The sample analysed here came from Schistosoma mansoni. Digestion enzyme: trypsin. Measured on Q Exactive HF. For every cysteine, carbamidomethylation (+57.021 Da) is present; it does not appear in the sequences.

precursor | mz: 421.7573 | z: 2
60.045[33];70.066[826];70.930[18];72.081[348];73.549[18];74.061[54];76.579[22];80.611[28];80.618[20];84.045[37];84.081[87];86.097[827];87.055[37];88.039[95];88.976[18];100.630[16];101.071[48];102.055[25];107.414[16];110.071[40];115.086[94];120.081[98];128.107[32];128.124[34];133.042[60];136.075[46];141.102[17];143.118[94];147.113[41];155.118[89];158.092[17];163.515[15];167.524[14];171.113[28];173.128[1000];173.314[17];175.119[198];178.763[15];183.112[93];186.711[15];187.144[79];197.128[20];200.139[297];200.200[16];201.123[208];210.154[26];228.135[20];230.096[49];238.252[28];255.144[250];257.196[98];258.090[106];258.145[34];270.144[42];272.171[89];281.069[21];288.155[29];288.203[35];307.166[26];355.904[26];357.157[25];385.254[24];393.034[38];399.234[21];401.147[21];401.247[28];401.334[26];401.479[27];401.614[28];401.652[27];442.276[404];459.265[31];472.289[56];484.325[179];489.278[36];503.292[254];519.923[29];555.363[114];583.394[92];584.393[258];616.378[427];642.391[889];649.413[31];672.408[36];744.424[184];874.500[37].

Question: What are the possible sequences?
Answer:
- SISIGLPR | confident, 99%

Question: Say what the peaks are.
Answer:
* 60.045 = a1
* 70.066 = imm P
* 86.097 = imm L/I
* 143.118 = int. IG-CO
* 158.092 = y1-NH3
* 171.113 = int. IG
* 173.128 = a2
* 175.119 = y1
* 183.112 = b2-H2O
* 201.123 = b2
* 255.144 = y2-NH3
* 258.145 = int. SIG
* 270.144 = b3-H2O
* 272.171 = y2
* 288.155 = b3
* 385.254 = y3
* 442.276 = y4
* 555.363 = y5
* 642.391 = y6